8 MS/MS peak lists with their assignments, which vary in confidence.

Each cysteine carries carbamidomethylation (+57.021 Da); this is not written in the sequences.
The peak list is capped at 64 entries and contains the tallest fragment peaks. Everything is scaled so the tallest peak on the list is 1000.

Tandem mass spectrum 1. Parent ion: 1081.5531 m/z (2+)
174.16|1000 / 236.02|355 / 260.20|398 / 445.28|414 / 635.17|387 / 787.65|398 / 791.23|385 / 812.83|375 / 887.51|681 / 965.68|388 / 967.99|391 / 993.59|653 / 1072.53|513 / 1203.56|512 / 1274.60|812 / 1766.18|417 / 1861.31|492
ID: EIIEFGERNDAPPTFGGALK at M+1 - possible
Assignments: 1274.60 b11; 887.51 y9; 1072.53 prec-NH3^2+; 1203.56 b10; 445.28 y5; 260.20 y2

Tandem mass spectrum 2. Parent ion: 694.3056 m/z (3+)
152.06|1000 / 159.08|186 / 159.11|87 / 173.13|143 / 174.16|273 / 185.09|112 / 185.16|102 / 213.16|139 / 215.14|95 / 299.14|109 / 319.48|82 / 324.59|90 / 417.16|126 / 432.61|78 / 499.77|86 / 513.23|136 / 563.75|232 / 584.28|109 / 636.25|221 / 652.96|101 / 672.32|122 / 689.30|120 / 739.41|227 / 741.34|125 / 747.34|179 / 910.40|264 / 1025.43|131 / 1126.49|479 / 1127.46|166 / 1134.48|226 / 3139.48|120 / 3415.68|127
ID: NKTSESSGYTSDAGVAM[+15.9949]CAK at M+1 - possible
Assignments: 1126.49 y11; 563.75 y11^2+; 513.23 y10^2+; 1025.43 y10

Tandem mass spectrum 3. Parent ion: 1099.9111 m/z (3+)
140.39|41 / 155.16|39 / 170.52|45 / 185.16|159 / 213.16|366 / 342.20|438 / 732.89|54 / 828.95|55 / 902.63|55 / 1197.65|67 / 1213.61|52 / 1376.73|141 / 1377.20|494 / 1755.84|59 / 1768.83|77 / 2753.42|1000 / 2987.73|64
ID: DTTVQTLTMQTVVENGIIRHEDSALVKAAR at M+1 - possible or DTTVQTLTMQTVVEN[+0.9840]GIIRHEDSALVKAAR - unlikely
Either deamidation, or the instrument picked a heavier isotope.
Assignments under the best match: 2753.42 b25; 1377.20 b25^2+; 213.16 internal-LV; 185.16 internal-LV-CO; 1376.73 y25^2+

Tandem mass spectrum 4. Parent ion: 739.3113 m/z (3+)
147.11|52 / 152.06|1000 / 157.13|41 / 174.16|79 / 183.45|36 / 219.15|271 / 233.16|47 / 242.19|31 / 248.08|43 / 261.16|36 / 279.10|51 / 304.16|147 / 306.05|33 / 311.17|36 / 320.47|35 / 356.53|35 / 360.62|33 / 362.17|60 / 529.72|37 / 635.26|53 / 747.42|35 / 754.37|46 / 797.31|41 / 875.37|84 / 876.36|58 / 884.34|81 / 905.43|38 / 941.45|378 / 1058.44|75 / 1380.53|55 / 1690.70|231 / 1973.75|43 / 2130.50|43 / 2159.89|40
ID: VFDYPNVHDYSQDSEDER at M+1 - probable
Assignments: 219.15 a2; 1690.70 y14; 304.16 y2; 1058.44 y17^2+; 362.17 b3; 1380.53 y11; 635.26 y5; 311.17 internal-PNV

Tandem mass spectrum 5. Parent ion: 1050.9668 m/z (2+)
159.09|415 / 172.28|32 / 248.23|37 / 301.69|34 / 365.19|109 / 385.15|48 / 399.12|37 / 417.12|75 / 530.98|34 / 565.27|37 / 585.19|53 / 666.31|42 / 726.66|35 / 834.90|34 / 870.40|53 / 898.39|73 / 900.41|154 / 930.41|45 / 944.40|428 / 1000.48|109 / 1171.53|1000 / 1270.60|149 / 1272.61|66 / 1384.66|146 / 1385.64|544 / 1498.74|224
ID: EDGDWLNVGDVYATAESMK at M+1 - probable
Assignments: 1171.53 y11; 159.09 immonium W; 900.41 y8; 1270.60 y12; 1384.66 y13; 365.19 y3; 417.12 b4; 585.19 b5-H2O; 666.31 y6; 399.12 b4-H2O; 565.27 y5

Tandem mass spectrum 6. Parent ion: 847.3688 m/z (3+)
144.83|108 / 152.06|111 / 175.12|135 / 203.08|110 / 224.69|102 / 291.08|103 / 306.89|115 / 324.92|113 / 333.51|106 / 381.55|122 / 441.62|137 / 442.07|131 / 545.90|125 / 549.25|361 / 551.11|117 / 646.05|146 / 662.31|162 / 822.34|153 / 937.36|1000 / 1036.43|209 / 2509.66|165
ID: IPDSMQNELCAMLVDCCAQQR at M+1 - probable
Assignments: 937.36 y7; 1036.43 y8; 822.34 y6; 175.12 y1; 203.08 internal-AM

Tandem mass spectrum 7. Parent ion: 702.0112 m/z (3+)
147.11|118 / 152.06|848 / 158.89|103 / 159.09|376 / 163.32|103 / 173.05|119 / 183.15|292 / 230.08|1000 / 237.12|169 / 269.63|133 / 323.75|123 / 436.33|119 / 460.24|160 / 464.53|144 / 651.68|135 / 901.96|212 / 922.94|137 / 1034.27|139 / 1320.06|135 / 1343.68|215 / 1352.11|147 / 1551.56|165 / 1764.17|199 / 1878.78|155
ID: DGGAPIEEYIVEVRDPDTK at M+1 - probable
Assignments: 230.08 b3; 901.96 y15^2+; 460.24 y4; 173.05 b2; 147.11 y1

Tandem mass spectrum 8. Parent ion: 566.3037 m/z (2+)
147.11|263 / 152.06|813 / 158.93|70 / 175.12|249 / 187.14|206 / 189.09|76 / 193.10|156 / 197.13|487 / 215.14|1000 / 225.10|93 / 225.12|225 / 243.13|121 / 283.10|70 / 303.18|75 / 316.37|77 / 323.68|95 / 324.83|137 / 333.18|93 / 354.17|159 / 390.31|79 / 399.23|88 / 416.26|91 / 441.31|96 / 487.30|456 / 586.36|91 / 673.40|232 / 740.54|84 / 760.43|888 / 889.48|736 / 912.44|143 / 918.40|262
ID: ELESSVALQR - confident
Precursor mass error: -0.3 ppm
Assignments: 215.14 a2; 760.43 y7; 889.48 y8; 487.30 y4; 175.12 y1; 673.40 y6; 225.12 b2-H2O; 354.17 b3-H2O; 243.13 b2; 586.36 y5; 416.26 y3; 399.23 y3-NH3; 303.18 y2

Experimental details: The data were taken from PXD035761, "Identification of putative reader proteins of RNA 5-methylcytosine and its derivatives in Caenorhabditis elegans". The sample comes from Caenorhabditis elegans. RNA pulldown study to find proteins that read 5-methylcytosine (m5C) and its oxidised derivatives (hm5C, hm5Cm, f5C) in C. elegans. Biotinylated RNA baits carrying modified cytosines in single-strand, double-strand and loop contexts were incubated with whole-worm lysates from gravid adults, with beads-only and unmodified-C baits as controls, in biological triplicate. For digestion, trypsin was used. For these measurements the instrument was Q Exactive. The software merged each recognised isotope cluster into one peak at charge 1.